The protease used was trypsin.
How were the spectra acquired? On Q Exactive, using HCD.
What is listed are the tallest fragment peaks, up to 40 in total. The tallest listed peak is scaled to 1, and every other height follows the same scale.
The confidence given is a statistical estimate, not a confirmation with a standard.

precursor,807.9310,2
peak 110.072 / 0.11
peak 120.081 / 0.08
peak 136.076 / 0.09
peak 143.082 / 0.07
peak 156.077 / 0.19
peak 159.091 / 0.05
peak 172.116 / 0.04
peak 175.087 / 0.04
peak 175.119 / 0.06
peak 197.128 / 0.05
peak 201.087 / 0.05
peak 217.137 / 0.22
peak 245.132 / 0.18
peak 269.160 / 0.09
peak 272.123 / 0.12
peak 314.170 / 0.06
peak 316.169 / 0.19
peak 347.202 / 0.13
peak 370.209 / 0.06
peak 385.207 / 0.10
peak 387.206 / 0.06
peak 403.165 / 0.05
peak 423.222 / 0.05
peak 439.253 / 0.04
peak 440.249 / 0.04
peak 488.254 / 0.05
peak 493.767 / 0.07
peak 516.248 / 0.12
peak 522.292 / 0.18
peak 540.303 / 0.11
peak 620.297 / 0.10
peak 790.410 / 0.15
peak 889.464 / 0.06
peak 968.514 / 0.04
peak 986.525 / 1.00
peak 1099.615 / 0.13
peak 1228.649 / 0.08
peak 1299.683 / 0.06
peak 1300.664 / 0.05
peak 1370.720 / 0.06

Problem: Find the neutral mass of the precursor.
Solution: 1613.847 Da, from (m/z − 1.00728) × 2.

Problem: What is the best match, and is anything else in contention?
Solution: MLAAELPVGLGTDATR (99%)

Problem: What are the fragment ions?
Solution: 175.119 is y1+; 347.202 is y3+; 620.297 is y6+; 790.410 is y8+; 889.464 is y9+; 986.525 is y10+; 493.767 is y10++; 1099.615 is y11+; 1228.649 is y12+; 1299.683 is y13+; 1370.720 is y14+; 245.132 is b2+; 316.169 is b3+; 387.206 is b4+; 516.248 is b5+; 968.514 is y10-H2O+; 217.137 is a2+; 488.254 is a5+; 143.082 is int(AA); 197.128 is int(PV); 201.087 is int(AE); 272.123 is int(AAE); 314.170 is int(AEL); 385.207 is int(LAAE); 439.253 is int(ELPV)